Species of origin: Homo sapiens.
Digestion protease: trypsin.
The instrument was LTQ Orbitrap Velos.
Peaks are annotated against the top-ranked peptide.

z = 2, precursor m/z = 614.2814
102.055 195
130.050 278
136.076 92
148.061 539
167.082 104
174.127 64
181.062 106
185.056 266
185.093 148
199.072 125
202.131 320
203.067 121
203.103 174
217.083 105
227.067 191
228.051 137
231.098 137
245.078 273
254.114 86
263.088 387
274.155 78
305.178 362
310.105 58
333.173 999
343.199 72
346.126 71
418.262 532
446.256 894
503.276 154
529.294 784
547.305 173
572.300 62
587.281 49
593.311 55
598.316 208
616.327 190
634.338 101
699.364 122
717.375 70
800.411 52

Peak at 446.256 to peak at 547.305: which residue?
The gap equals 101.049 and corresponds to threonine (T), which has a residue mass of 101.048.

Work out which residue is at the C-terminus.
Glutamate, symbol E.

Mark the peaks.
m/z 148.061: y1 +E
m/z 263.088: y2 +D
m/z 202.131: b1 +[iTRAQ4plex]-G
m/z 333.173: b2 +M
m/z 446.256: b3 +L
m/z 547.305: b4 +T
m/z 634.338: b5 +S
m/z 130.050: y1-18
m/z 245.078: y2-18
m/z 529.294: b4-18
m/z 616.327: b5-18
m/z 717.375: b6-18
m/z 305.178: a2
m/z 418.262: a3
m/z 185.093: int(TT-18)
m/z 203.103: int(TT)
m/z 231.098: int(TE)
m/z 346.126: int(TED)
m/z 102.055: imm. E

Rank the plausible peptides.
[iTRAQ4plex]-GMLTSTTEDE [99%]

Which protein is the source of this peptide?
Phosphatidate cytidylyltransferase 2 (CDS2, O95674), residues 436 to 445.

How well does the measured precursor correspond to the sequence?
Since the calculated m/z is 614.2802, the error works out to +2.0 ppm.

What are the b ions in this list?
b1, b2, b3, b4 and b5.

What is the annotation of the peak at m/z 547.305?
The identity of the m/z 547.305 peak is b4: the first 4 residues (GMLT), charge 1+.